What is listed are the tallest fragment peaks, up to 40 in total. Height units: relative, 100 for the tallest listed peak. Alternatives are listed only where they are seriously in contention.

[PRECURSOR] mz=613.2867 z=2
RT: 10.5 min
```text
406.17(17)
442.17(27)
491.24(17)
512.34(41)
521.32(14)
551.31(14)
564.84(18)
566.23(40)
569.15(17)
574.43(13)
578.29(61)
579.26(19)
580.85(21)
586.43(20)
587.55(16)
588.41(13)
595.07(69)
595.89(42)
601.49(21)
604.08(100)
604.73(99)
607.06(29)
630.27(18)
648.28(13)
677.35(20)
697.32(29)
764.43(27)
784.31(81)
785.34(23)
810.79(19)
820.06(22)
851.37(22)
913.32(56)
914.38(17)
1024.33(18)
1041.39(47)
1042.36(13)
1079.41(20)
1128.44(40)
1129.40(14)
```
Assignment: TSDASSVSTSQR
Estimated confidence: fairly confident
Modified residues: none | Molecular formula: C46H80N16O23 | Calculated mass: 1224.5582 Da | Intensity explained: 24% | Bond coverage: 5 of 11 | Peptide ends: one end was not made by the enzyme | Residues the ladder does not order: T1-A4, T9-R12
Peaks accounted for: 491.24 -> y4, 578.29 -> y5 +S, 677.35 -> y6 +V, 764.43 -> y7 +S, 851.37 -> y8 +S, 648.28 -> b7, 630.27 -> b7-H2O, 604.08 -> prec-H2O 2+, 579.26 -> y5 M+1

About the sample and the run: Experimental condition: run type: standard; material: synthetic tryptic peptide pool. Measured on Orbitrap Fusion ETD (CID). The fragment scans are low resolution (about ±0.5 m/z). Sample: chemically synthesised peptides.